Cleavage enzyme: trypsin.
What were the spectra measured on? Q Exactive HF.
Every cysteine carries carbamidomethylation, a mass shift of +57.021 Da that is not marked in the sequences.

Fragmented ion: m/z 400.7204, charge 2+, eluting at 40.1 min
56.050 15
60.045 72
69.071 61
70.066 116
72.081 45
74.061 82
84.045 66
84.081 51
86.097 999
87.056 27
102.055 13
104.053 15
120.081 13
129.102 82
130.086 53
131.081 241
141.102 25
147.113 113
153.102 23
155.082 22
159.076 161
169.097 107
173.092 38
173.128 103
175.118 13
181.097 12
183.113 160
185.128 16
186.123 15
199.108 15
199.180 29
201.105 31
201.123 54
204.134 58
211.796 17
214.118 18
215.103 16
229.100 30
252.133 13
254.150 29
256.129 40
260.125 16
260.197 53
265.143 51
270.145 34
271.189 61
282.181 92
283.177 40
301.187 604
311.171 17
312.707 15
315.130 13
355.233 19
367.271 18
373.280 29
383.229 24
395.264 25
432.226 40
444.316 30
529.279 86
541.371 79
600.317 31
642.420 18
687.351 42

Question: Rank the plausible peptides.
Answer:
1) ISAPMPGK: 0.99

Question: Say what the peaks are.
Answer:
y(1)	147.113
y(2)	204.134
y(3)	301.187
y(4)	432.226
y(5)	529.279
y(5)++	265.143
y(6)	600.317
y(7)	687.351
b(2)	201.123
y(1)-H2O	129.102
y(1)-NH3	130.086
y(2)-H2O	186.123
y(3)-H2O	283.177
b(2)-H2O	183.113
b(3)-H2O	254.150
a(2)	173.128
int. SA-CO	131.081
int. AP-CO	141.102
int. PG	155.082
int. SA	159.076
int. AP	169.097
int. PM-CO	201.105
int. PM	229.100
int. SAP	256.129
imm(S)	60.045
imm(P)	70.066
imm(K-NH3)	84.081
imm(L/I)	86.097
imm(M)	104.053